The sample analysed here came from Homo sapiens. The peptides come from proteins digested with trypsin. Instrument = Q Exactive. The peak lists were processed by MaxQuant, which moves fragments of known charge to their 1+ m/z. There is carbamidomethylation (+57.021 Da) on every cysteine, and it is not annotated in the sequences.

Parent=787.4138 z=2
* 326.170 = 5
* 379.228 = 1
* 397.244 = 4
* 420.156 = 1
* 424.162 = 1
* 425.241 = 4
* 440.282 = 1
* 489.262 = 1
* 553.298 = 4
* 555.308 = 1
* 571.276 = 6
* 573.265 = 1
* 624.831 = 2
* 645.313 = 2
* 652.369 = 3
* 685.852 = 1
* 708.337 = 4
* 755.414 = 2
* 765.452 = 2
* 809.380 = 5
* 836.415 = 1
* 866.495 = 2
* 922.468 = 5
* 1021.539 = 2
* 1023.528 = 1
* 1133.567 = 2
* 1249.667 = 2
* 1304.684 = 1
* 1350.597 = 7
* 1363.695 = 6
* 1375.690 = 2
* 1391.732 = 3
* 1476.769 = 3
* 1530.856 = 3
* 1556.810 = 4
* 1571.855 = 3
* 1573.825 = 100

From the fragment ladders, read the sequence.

The precursor at m/z 787.4138 with charge 2+ has a neutral mass of 1572.813 Da.

y ladder as read from the C-terminus, with water plus a proton (19.018) as the base:
y? 571.276: +552.258 = a stretch of undetermined residues
y? 708.337: +137.061 = H
y? 809.380: +101.043 = T
y? 922.468: +113.088 = L/I
y? 1021.539: +99.071 = V
y? 1363.695: +342.156 = a stretch of undetermined residues
y? 1476.769: +113.074 = L/I
The whole peptide (MH+) lies 97.05 above the last y ion, matching P

Starting from a proton (1.007), the b series reads from the N-terminus:
b? 326.170: +325.163 = a stretch of undetermined residues
b? 425.241: +99.071 = V
b? 553.298: +128.057 = Q
b? 652.369: +99.071 = V
b? 765.452: +113.083 = L/I
b? 866.495: +101.043 = T

b 326.170 plus y 1363.695 differs from the neutral mass plus two protons by 115.04 = D

That gives PLDVQVLTH[gap 552.258]; these steps do not settle the rest. Each L may be isoleucine.

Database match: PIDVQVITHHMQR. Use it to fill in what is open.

552.258: HMQR, 552.259 by calculation
Its calculated mass is 1572.819 Da, and the precursor gives 1572.813.

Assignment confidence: confident
Interpreted peaks: 1573.825 parent, 1363.695 y11, 571.276 y4, 809.380 y6, 326.170 b3, 922.468 y7, 425.241 b4, 553.298 b5, 708.337 y5, 397.244 a4, 1476.769 y12, 652.369 b6, 624.831 y10^2, 1021.539 y8, 765.452 b7, 866.495 b8